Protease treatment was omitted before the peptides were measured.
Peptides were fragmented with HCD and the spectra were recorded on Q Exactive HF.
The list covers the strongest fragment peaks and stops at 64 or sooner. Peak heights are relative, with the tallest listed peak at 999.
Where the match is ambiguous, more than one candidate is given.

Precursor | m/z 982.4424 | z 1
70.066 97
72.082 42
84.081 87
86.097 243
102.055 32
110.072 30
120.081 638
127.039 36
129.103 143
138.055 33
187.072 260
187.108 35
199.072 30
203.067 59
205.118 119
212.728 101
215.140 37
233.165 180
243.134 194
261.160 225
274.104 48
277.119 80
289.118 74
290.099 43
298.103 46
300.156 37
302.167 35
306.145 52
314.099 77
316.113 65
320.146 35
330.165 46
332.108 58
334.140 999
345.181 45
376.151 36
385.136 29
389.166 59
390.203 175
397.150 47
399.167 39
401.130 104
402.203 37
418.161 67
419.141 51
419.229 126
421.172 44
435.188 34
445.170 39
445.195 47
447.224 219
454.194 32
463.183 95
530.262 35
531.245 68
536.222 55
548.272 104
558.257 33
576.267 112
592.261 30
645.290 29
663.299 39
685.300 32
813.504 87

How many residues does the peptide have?
The peptide has 9 residues.

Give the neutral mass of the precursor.
981.435 Da; that is (m/z − 1.00728) times 1.

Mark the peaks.
205.118: y2 +SV, 320.146: y3 +D, 536.222: y5 +ES, 187.072: b2 +GE, 334.140: b3 +F, 447.224: b4 +L, 576.267: b5 +E, 663.299: b6 +S, 187.108: y2-18, 389.166: y4-18, 558.257: b5-18, 645.290: b6-18, 306.145: a3, 419.229: a4, 548.272: a5, 203.067: internal SD, 215.140: internal LE-28, 233.165: internal FL-28, 243.134: internal LE, 261.160: internal FL, 277.119: internal EF, 290.099: internal SDS, 314.099: internal ESD-18, 330.165: internal LES, 332.108: internal ESD, 390.203: internal EFL, 419.141: internal ESDS, 445.195: internal LESD, 72.082: V immonium, 86.097: L/I immonium, 102.055: E immonium, 120.081: F immonium

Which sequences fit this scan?
GEFLESDSV - 0.99

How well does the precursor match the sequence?
Using the theoretical m/z of 982.4364, one obtains an error of +6.1 ppm.

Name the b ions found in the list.
b2, b3, b4, b5 and b6.

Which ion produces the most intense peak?
m/z 334.140 is identified as b3, representing the first 3 residues (GEF), charge 1+.